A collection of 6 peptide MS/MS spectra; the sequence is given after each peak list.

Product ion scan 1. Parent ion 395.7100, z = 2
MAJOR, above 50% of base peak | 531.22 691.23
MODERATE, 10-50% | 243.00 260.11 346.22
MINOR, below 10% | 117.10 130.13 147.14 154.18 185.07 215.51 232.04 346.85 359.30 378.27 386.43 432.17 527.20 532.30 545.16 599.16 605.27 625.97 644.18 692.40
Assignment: VC[+57.0215]GDLVK [0.99]
PTMs: carbamidomethylation on C2
Bond coverage: 5 of 6
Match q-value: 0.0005
Ions assigned: y5 531.22, y6 691.23, b2 260.11, b2-NH3 243.00, y6^2 346.22, b4 432.17, b6 644.18, y3 359.30, y5 iso1 532.30, a2 232.04, y6 iso1 692.40, y1 147.14, y1-NH3 130.13, b5 545.16, b5-H2O 527.20

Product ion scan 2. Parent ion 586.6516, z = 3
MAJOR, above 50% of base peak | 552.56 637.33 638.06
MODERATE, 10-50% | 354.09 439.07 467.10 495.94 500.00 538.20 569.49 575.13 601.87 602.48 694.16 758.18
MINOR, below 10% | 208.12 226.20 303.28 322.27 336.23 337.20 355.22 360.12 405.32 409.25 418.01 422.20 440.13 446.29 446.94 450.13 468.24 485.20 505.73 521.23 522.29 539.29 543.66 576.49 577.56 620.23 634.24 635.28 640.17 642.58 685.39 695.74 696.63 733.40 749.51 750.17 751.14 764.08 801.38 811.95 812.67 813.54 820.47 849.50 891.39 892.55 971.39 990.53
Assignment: ENQIAVIVGTVTDDKR [0.99]
PTMs: none
Bond coverage: 8 of 15
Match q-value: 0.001
Ions assigned: y12^2 637.33, y10^2 552.56, y13^2 694.16, y11^2 601.87, b4-H2O 467.10, b3-H2O 354.09, b5-H2O 538.20, y14^2 758.18, y9^2 495.94, y14-H2O^3 or y14-NH3^3 500.00, y14^3 505.73, y8^2 446.29, y2 303.28, y8 891.39, b2-H2O 226.20, y8 iso1 892.55

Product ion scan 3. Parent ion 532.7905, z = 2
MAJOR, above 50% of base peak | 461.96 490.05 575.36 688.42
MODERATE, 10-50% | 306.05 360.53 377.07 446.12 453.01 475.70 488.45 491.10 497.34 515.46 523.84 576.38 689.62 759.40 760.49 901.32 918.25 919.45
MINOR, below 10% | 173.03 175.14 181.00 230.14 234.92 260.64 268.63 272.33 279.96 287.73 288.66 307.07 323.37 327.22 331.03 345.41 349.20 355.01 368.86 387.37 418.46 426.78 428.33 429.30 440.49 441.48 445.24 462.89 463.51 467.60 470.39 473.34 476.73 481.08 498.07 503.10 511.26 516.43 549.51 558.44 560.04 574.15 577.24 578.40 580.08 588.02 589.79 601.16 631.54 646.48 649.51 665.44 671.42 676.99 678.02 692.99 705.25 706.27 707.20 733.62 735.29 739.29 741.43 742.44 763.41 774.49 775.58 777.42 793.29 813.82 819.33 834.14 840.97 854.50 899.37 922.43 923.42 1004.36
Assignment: AAYALSQNVK [0.99]
PTMs: none
Bond coverage: 8 of 9
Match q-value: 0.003
Ions assigned: y5 575.36, y8^2 461.96, b5 490.05, y6 688.42, parent-H2O^2 523.84, b4 377.07, y7 759.40, y5 iso1 576.38, b5 iso1 491.10, y4 or y9-H2O^2 488.45, b9 918.25, y9^2 497.34, b9-NH3 901.32, b3 306.05, b8 819.33, y8 922.43, y7-H2O 741.43, a4 349.20, b7 705.25

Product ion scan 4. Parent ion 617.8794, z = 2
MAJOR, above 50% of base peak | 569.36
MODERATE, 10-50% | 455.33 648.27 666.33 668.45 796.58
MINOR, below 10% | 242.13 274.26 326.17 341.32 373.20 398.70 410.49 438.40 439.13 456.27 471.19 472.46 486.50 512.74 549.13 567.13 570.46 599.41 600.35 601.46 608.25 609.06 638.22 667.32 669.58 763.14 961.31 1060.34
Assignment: [-17.0265]-QVDLKVPVVVR [0.99]
PTMs: cyclisation to pyroglutamate on the N-terminus
Bond coverage: 5 of 10
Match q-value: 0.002
Ions assigned: y5 569.36, y6 668.45, b6 666.33, y8^2 or y4-NH3 455.33, b6-H2O 648.27, y7 796.58, y5 iso1 570.46, b4 439.13, parent-H2O^2 609.06, a6 638.22, b5 567.13, b6 iso1 667.32, y6 iso1 669.58, b9 961.31, y7^2 398.70, y2 274.26, y3 373.20

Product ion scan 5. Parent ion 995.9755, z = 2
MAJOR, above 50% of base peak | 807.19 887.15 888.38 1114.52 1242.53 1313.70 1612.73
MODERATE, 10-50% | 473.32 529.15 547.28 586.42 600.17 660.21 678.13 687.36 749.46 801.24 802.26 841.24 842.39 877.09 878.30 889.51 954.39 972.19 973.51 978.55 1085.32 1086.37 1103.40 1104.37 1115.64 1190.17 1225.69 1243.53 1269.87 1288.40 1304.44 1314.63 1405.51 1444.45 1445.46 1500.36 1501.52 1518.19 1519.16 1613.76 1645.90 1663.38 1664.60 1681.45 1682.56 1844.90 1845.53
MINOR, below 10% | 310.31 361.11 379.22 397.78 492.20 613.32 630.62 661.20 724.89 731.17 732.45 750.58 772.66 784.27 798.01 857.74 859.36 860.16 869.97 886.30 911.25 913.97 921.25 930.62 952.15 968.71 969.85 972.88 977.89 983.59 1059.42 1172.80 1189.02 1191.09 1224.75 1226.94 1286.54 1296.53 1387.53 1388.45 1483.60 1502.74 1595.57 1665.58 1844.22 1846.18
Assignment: MSC[+57.0215]PAMAQLLSNTLYYK [0.99]
PTMs: carbamidomethylation on C3
Bond coverage: 10 of 16
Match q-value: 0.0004
Ions assigned: y7 888.38, y15^2 887.15, y11 1313.70, y14 1612.73, y10 1242.53, y9 1114.52, y14^2 807.19, y14 iso1 1613.76, y3 473.32, y10 iso1 1243.53, y7 iso1 889.51, y11 iso1 1314.63, b10 1103.40, b5-H2O 529.15, b13 1405.51, b8 877.09, b6 678.13, y9 iso1 1115.64, b10-H2O 1085.32, y6 801.24, y4 586.42, y13-H2O^2 749.46, b10 iso1 1104.37, y5 687.36, y6 iso1 802.26, b6-H2O 660.21, b12 1304.44, y11-NH3 1296.53, y8-H2O^2 492.20, b13-H2O 1387.53, b13-NH3 1388.45, b12-H2O 1286.54, b7-H2O 731.17, b3-H2O 361.11, y6-NH3 784.27, b6-H2O iso1 661.20

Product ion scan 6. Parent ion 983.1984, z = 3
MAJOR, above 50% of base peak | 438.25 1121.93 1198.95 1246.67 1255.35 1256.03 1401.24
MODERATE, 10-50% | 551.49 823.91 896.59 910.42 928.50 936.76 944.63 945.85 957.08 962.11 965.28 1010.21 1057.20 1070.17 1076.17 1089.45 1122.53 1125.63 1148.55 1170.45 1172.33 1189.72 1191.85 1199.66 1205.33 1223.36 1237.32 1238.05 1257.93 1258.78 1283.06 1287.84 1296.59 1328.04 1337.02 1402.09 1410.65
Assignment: ELLFTTPGALQHLSGVILFEETLYQK [0.90]
PTMs: none
Bond coverage: 11 of 25
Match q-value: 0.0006
Ions assigned: b23^2 1255.35, b23-H2O^2 1246.67, y20^2 1121.93, b25^2 1401.24, y3 438.25, b22^2 1198.95, y23^2 1296.59, y22^2 1223.36, y8 1057.20, b24-H2O^2 1328.04, b18^2 945.85, b21^2 1148.55, b16-H2O^2 823.91, y7 910.42, y9 1170.45, b24^2 1337.02, y23-H2O^2 1287.84, y4 551.49

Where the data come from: The sample was taken from Oryza sativa. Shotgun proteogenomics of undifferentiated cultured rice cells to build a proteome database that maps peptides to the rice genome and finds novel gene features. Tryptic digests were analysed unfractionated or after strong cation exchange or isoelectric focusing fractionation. The peptides come from proteins digested with trypsin. Tandem mass spectra were obtained on LTQ Orbitrap. Fragments were measured at unit resolution, so match them within 0.5 m/z.